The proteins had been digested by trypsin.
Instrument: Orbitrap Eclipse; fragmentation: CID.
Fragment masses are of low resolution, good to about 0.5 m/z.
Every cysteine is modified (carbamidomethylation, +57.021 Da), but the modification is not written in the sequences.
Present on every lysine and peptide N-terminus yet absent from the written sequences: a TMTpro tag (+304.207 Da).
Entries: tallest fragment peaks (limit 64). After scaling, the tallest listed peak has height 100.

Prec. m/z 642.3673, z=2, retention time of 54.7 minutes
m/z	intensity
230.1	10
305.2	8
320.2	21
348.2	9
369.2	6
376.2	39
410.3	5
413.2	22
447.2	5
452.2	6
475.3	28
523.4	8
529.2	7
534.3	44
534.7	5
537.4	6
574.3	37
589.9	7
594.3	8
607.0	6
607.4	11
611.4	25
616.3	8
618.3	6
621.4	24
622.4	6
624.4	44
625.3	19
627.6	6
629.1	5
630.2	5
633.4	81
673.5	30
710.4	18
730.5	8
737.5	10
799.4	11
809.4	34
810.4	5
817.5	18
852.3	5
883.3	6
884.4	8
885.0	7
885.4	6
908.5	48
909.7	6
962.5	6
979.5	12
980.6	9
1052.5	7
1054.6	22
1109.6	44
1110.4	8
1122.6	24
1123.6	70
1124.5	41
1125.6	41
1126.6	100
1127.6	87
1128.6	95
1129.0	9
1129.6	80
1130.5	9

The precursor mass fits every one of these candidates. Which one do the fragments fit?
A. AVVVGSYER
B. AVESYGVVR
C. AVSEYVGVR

A, sequence AVVVGSYER. b and y ions matched in the spectrum: 12 for A, 5 for B and 5 for C.

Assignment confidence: 0.99
Explained peaks:
a1	348.2
b1	376.2
a2	447.2
b2	475.3
b3	574.3
y5-NH3	594.3
y5	611.4
prec-H2O^2	633.4
b4	673.5
y6	710.4
b5	730.5
b6-H2O	799.4
y7	809.4
y7 13C	810.4
b6	817.5
y8	908.5
b7-H2O	962.5
b8	1109.6
b8 13C	1110.4